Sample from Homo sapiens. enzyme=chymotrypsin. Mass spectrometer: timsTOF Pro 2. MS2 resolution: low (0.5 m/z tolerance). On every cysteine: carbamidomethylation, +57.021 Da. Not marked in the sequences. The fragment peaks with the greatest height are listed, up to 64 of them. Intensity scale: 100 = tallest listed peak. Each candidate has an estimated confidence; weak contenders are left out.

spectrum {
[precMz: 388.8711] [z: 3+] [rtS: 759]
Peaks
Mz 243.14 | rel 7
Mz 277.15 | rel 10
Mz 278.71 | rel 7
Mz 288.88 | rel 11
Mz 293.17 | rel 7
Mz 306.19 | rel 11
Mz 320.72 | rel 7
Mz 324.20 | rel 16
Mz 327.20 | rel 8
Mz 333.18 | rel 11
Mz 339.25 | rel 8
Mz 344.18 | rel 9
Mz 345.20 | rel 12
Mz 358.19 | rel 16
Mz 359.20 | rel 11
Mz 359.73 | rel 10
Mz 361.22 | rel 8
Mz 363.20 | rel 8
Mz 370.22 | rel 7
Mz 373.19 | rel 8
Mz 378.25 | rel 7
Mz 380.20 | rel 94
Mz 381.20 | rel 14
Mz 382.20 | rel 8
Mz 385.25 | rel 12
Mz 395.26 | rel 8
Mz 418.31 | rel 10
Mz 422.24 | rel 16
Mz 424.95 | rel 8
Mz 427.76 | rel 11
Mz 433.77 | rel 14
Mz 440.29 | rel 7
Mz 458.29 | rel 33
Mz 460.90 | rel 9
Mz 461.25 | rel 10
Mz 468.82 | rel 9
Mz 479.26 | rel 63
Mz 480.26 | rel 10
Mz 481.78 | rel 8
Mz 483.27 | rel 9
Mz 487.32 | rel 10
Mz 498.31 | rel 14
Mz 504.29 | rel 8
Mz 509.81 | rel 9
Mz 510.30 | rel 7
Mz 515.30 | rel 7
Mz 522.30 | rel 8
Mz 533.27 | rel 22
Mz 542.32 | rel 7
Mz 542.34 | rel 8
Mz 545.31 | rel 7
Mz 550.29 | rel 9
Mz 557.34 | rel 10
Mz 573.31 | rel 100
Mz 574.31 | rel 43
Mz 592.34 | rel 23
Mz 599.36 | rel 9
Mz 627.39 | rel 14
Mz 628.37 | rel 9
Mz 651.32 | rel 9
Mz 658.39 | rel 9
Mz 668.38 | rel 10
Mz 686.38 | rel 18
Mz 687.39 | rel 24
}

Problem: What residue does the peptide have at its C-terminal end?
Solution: That is histidine (H).

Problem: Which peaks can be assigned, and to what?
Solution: 293.17 [y2] | 380.20 [y3] | 479.26 [y4] | 592.34 [y5] | 345.20 [b3] | 458.29 [b4] | 573.31 [b5] | 686.38 [b6] | 461.25 [y4-H2O] | 327.20 [b3-H2O] | 440.29 [b4-H2O] | 381.20 [y3 isotope] | 480.26 [y4 isotope] | 574.31 [b5 isotope]

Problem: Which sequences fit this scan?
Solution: {"SKELDLVSHH": 0.99}